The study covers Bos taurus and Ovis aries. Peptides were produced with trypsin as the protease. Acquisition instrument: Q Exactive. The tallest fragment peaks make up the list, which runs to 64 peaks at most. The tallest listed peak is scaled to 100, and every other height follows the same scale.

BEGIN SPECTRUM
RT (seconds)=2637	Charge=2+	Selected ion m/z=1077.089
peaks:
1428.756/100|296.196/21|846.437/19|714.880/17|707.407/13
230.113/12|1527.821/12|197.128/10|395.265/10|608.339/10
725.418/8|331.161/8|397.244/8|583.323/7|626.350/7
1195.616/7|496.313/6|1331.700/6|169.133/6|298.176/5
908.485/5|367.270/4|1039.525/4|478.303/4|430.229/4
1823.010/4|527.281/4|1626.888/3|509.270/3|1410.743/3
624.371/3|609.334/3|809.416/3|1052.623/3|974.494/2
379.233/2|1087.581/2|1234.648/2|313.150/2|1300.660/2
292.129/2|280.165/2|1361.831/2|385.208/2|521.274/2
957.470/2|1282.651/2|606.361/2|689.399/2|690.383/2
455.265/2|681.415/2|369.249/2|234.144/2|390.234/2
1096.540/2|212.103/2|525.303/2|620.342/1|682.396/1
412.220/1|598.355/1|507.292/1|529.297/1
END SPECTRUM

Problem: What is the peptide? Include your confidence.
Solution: TQTPVVVPPFLQPEVMGVSK
Confidence in the match: 0.99

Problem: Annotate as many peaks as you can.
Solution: 1428.756 = y13, 296.196 = internal-PVV, 846.437 = y8, 714.880 = y13²⁺, 707.407 = b7-H2O, 230.113 = b2, 1527.821 = y14, 197.128 = internal-PV, 395.265 = internal-PVVV, 608.339 = b6-H2O, 725.418 = b7, 331.161 = b3, 397.244 = internal-TPVV, 583.323 = internal-PPFLQ, 626.350 = b6, 1331.700 = y12, 169.133 = internal-PV-CO, 298.176 = internal-TPV, 1823.010 = y17, 527.281 = b5, 1626.888 = y15, 509.270 = b5-H2O, 1410.743 = y13-H2O, 974.494 = y9, 1087.581 = y10, 1234.648 = y11, 313.150 = b3-H2O, 280.165 = internal-TPV-H2O, 521.274 = y5, 957.470 = y9-NH3, 455.265 = internal-PPFL, 234.144 = y2, 390.234 = y4, 212.103 = b2-H2O, 620.342 = y6, 598.355 = a6

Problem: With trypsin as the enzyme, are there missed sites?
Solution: Count: 0.

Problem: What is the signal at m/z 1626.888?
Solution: m/z 1626.888 is assigned as y15, that is, the last 15 residues (VVPPFLQPEVMGVSK), charge 1+.

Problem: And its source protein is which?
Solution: Beta-casein (CSN2, P02666, Bos taurus), residues 93 to 112 (shared; other genes: 1).

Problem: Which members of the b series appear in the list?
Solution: b2, b3, b5, b6 and b7.